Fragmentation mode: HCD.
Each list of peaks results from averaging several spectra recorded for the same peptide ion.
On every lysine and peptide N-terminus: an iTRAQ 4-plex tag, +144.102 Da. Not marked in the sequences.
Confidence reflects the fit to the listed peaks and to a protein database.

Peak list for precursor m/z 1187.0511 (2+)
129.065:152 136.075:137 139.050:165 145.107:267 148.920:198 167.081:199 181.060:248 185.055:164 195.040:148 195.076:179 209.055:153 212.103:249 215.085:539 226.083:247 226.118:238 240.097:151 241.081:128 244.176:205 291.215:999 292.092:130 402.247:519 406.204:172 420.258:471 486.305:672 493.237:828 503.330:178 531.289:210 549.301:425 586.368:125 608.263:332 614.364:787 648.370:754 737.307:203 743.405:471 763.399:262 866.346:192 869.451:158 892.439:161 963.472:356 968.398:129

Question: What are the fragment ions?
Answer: 145.107 -> cleaved tag; 244.176 -> b1; 291.215 -> y1; 402.247 -> y2-H2O; 420.258 -> y2; 486.305 -> b3; 531.289 -> y3-H2O; 549.301 -> y3; 586.368 -> a4; 614.364 -> b4; 648.370 -> y4; 743.405 -> b5; 763.399 -> y5; 869.451 -> b7-H3PO4; 892.439 -> y6; 963.472 -> y7

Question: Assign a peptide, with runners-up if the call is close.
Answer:
1) VIEQEGS[Phospho]NTEVAEDVEEK | 85%
2) VIEQEGSNT[Phospho]EVAEDVEEK | 15%

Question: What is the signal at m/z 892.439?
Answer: m/z 892.439 is labelled y6, which refers to the last 6 residues (EDVEEK), charge 1+.

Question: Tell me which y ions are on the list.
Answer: y1, y2, y3, y4, y5, y6 and y7.

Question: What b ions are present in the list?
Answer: b1, b3, b4 and b5.